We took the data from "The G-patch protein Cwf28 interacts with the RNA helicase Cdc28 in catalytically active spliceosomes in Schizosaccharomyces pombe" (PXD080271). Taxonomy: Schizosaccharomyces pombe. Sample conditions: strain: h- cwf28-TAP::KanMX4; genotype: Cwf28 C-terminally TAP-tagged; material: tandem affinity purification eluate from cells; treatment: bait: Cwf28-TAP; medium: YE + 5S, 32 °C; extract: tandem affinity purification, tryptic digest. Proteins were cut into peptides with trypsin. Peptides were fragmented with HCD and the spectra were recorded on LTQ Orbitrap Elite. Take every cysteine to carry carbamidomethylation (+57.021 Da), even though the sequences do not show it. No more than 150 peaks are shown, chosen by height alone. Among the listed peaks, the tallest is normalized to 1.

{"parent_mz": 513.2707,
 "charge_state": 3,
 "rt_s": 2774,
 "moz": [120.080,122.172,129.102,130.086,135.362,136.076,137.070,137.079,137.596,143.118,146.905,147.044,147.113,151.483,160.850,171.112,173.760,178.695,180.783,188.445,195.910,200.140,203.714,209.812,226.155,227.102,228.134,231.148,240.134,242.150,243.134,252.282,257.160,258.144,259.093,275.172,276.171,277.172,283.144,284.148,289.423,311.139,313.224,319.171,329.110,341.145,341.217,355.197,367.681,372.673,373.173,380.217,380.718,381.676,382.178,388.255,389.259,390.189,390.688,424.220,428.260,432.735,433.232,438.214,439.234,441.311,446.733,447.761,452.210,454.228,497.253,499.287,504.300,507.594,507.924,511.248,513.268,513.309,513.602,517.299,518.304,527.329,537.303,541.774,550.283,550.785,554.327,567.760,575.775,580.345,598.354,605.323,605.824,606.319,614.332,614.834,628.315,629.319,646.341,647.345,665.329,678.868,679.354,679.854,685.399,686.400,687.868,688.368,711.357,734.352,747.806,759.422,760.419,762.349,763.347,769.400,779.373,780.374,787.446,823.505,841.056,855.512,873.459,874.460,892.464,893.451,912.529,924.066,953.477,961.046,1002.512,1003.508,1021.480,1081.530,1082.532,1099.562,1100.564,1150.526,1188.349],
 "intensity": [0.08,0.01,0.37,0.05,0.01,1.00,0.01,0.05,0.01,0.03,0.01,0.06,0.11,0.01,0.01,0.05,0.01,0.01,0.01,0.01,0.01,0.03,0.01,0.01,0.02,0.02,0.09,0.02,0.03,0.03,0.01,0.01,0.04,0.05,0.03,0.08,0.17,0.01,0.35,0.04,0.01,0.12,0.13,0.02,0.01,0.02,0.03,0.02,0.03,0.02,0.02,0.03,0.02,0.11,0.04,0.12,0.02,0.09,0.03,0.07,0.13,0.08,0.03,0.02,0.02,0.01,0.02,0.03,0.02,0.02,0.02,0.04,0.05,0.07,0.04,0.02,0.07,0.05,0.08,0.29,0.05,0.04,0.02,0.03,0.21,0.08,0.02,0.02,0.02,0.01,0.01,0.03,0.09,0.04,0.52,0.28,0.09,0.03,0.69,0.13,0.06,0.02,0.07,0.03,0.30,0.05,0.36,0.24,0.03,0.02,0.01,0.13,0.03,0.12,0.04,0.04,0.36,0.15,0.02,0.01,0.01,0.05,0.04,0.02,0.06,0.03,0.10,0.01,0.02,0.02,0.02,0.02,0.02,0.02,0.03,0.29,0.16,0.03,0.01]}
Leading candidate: YFKPENIEELQK
Probability: 99%
Modifications: none
Formula: C71H108N16O22
Error: +5.1 ppm
Intensity explained: 79%
Cleavages seen: 11 of 11
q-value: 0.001
Protein match: Pre-mRNA-splicing factor ATP-dependent RNA helicase-like protein cdc28 (cdc28, Q10752)
Residues: 1037-1048
Protein's organism: Schizosaccharomyces pombe
Precursor neutral mass: 1536.790 Da
Cleavage: one end was not made by the enzyme
Order taken from the database: none
Assignments:
- imm(F), 120.080
- y1-18, 129.102
- y1-17, 130.086
- imm(Y), 136.076
- imm(Y)+i, 137.079
- y1, 147.113
- internal NI-28, 200.140
- internal KP, 226.155
- internal PE, 227.102
- internal NI, 228.134
- internal LQ, 242.150
- internal IE, 243.134
- y2-18, 257.160
- y2-17, 258.144
- internal EE, 259.093
- y2, 275.172
- internal FK, 276.171
- internal FK+i, 277.172
- a2, 283.144
- a2+i, 284.148
- b2, 311.139
- internal PEN, 341.145
- internal KPE, 355.197
- y6^2, 380.217
- y6^2+i, 380.718
- b6-17^2, 381.676
- b6-17^2+i, 382.178
- y3, 388.255
- y3+i, 389.259
- b6^2, 390.189
- b6^2+i, 390.688
- b7-17^2, 438.214
- b3, 439.234
- b7^2, 446.733
- internal PENI, 454.228
- y4-18, 499.287
- p-17^3, 507.594
- p-17^3+i, 507.924
- b8^2, 511.248
- p^3, 513.268
- p^3+i, 513.602
- y4, 517.299
- y4+i, 518.304
- y9-17^2, 541.774
- y9^2, 550.283
- y9^2+i, 550.785
- b9^2, 575.775
- y10-18^2, 605.323
- y10-17^2, 605.824
- y10^2, 614.332
- y10^2+i, 614.834
- y5, 646.341
- y5+i, 647.345
- b5, 665.329
- y11-18^2, 678.868
- y11-17^2, 679.354
- y11-17^2+i, 679.854
- y11^2, 687.868
- y11^2+i, 688.368
- y6, 759.422
- y6+i, 760.419
- b6-17, 762.349
- b6-17+i, 763.347
- p^2, 769.400
- b6, 779.373
- b6+i, 780.374
- y7, 873.459
- y7+i, 874.460
- b7, 892.464
- y8, 1002.512
- y8+i, 1003.508
- y9-17, 1082.532
- y9, 1099.562
- y9+i, 1100.564